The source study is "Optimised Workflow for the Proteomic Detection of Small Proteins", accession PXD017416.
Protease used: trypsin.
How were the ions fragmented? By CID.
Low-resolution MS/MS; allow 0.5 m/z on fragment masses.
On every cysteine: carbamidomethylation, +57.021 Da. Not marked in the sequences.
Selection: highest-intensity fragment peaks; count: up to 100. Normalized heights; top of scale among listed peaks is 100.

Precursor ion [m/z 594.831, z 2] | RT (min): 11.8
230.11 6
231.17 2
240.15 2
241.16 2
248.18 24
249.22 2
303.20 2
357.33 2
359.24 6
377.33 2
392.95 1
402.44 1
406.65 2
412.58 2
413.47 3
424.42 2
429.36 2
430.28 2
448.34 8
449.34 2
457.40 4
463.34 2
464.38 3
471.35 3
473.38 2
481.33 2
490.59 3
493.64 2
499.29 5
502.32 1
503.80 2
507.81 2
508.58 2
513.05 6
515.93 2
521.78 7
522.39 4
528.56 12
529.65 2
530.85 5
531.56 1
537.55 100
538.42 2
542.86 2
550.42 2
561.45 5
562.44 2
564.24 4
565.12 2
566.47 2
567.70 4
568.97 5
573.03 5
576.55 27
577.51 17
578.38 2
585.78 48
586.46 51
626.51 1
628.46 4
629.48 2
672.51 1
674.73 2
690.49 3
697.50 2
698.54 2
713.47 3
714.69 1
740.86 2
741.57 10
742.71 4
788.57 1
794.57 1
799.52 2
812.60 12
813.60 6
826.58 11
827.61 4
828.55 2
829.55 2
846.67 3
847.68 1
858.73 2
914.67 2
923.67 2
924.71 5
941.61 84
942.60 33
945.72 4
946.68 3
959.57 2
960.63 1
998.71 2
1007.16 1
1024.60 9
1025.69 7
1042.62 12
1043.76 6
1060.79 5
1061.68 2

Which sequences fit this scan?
{"DKVREIAETK": "99%"}

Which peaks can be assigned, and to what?
537.55 y9++, 941.61 b8+, 585.78 precursor-H2O++, 942.60 b8+ isotope, 248.18 y2+, 812.60 b7+, 528.56 y9-H2O++, 1042.62 b9+, 741.57 b6+, 1024.60 b9-H2O+, 448.34 y4+, 359.24 y3-H2O+, 1043.76 b9+ isotope, 813.60 b7+ isotope, 499.29 b4+, 561.45 y5+, 628.46 b5+, 945.72 y8+, 742.71 b6+ isotope, 471.35 a4+, 713.47 a6+, 690.49 y6+, 846.67 y7+, 946.68 y8+ isotope, 473.38 y8++, 829.55 y7-NH3+, 449.34 y4+ isotope, 629.48 b5+ isotope, 562.44 y5+ isotope, 847.68 y7+ isotope

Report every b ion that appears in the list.
b4, b5, b6, b7, b8 and b9.